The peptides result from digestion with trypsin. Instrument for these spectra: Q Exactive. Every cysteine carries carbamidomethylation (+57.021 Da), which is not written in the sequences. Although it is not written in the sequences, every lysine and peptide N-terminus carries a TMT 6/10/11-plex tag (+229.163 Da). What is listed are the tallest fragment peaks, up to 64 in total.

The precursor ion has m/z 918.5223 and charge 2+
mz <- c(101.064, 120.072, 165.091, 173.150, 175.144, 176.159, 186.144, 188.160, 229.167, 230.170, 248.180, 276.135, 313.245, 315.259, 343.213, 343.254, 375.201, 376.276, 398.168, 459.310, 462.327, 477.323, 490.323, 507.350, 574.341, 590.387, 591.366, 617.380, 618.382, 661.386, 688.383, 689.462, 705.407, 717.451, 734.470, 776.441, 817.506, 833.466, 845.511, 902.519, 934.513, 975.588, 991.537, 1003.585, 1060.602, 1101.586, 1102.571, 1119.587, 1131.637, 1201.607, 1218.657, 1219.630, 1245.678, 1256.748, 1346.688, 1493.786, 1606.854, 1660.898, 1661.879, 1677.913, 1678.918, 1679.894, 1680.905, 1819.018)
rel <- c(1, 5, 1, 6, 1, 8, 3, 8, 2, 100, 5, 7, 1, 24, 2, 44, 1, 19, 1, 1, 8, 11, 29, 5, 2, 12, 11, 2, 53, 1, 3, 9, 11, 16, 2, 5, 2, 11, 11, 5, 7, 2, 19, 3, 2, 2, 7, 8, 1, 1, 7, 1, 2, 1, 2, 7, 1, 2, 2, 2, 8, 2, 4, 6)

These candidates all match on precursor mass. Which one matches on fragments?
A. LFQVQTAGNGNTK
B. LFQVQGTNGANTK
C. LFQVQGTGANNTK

C, peptide LFQVQGTGANNTK. Matched ions (b and y): 13 for A, 17 for B and 21 for C.

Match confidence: high, 99%
Fragment assignments: 230.170 is cleaved tag, 276.135 is FQ internal, 315.259 is a1, 343.254 is b1, 375.201 is FQV internal, 376.276 is y1, 459.310 is y2-H2O, 462.327 is a2, 477.323 is y2, 490.323 is b2, 574.341 is y3-NH3, 590.387 is a3, 591.366 is y3, 618.382 is b3, 688.383 is y4-NH3, 705.407 is y4, 717.451 is b4, 776.441 is y5, 833.466 is y6, 845.511 is b5, 902.519 is b6, 934.513 is y7, 975.588 is a7, 991.537 is y8, 1003.585 is b7, 1060.602 is b8, 1101.586 is y9-H2O, 1102.571 is y9-NH3, 1119.587 is y9, 1131.637 is b9, 1218.657 is y10, 1245.678 is b10, 1493.786 is y12